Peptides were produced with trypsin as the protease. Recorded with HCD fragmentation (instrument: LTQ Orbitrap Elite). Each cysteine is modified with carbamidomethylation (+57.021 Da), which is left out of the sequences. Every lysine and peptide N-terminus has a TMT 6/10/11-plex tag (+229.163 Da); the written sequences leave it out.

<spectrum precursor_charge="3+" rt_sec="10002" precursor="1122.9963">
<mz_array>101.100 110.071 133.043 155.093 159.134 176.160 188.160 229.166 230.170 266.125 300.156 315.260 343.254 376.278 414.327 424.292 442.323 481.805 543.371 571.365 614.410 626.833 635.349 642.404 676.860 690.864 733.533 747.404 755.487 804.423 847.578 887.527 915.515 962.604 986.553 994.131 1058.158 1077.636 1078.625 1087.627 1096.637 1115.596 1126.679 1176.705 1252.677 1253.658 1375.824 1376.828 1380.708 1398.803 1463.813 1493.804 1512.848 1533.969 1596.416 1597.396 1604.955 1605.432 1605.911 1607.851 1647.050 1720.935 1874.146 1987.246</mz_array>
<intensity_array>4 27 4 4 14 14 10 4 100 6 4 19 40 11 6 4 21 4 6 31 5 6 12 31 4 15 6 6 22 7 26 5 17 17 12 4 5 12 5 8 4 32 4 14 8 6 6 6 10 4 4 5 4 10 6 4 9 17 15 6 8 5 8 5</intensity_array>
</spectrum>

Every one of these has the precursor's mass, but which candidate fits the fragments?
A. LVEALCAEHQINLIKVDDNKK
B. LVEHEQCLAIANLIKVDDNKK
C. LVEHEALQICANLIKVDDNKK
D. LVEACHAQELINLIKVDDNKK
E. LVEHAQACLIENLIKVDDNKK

A

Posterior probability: 99%
Fragment assignments: H immonium (110.07) | C(cam) immonium (133.04) | whole tag (230.17) | int(HQ) (266.13) | int(VEA) (300.16) | a1 (315.26) | b1 (343.25) | y1 (376.28) | a2 (414.33) | y3 2+ (424.29) | b2 (442.32) | y4 2+ (481.81) | a3 (543.37) | b3 (571.37) | a4 (614.41) | b9 2+ (626.83) | b4 (642.40) | b10 2+ (690.86) | y2 (733.53) | b11 2+ (747.40) | b5 (755.49) | b12 2+ (804.42) | y3 (847.58) | a6 (887.53) | b6 (915.52) | y4 (962.60) | b7 (986.55) | y11 2+ (994.13) | y12 2+ (1058.16) | y5 (1077.64) | b15-NH3 2+ (1087.63) | b8 (1115.60) | y13 2+ (1126.68) | y6 (1176.71) | b10 (1380.71) | y18 2+ (1398.80) | b11 (1493.80) | y20 2+ (1512.85) | y7 (1533.97) | b12 (1607.85) | y8 (1647.05) | b13 (1720.94) | y10 (1874.15) | y11 (1987.25)